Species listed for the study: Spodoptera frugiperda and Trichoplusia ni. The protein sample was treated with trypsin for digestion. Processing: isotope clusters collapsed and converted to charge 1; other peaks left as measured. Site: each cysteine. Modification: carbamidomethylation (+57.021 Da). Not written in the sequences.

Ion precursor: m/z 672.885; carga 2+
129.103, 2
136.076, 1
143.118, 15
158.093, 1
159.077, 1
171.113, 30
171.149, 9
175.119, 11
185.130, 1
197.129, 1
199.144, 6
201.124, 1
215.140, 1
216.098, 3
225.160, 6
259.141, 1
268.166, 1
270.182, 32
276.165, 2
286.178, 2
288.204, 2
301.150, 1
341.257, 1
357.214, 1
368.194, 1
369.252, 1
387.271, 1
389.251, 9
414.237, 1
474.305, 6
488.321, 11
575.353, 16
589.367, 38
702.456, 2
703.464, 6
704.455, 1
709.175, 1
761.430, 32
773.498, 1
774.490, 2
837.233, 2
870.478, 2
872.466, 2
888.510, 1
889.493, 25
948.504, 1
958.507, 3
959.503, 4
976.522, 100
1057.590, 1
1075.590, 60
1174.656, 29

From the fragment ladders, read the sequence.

Since the precursor at m/z 672.885 has charge 2+, its neutral mass is 1343.755 Da.

Reading from the C-terminal end, the y series starts at water plus a proton (19.018):
y1 175.119: +156.101 = R
y2 288.204: +113.085 = L/I
y3 387.271: +99.067 = V
y4 474.305: +87.034 = S
y5 575.353: +101.048 = T
y6 761.430: +186.077 = W
y7 889.493: +128.063 = Q
y8 976.522: +87.029 = S
y9 1075.590: +99.068 = V
y10 1174.656: +99.066 = V
MH+ minus the last y ion: 170.11 = possibly A + V, or G + L/I (order not shown)

b ladder, starting at 1.007 for a proton, read from the N-terminus:
b2 171.113: +170.106 = possibly A + V, or G + L/I (order not shown)
b3 270.182: +99.069 = V
b4 369.252: +99.070 = V
b 958.507: +589.255 = an open gap
Last b -> MH+ - H2O (whole peptide): 368.25 = an open gap

These singly charged ions give only part of the sequence: (170.106 Da)VVSQWTSVLR. Any L could be I.

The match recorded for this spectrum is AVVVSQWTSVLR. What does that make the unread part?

- AV: calculated 170.106, observed 170.106
Whole peptide: calculated 1343.756 Da, measured 1343.755.

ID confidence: very high, 99%
Identified fragments: 143.118 [a2] | 158.093 [y1-NH3] | 171.113 [b2] | 171.149 [int VV-CO] | 175.119 [y1] | 199.144 [int VV] | 216.098 [int SQ] | 268.166 [int VVS-H2O] | 270.182 [b3] | 286.178 [int VVS] | 288.204 [y2] | 341.257 [a4] | 369.252 [b4] | 387.271 [y3] | 414.237 [int VVSQ] | 474.305 [y4] | 575.353 [y5] | 761.430 [y6] | 872.466 [y7-NH3] | 889.493 [y7] | 958.507 [b9] | 959.503 [y8-NH3] | 976.522 [y8] | 1057.590 [y9-H2O] | 1075.590 [y9] | 1174.656 [y10]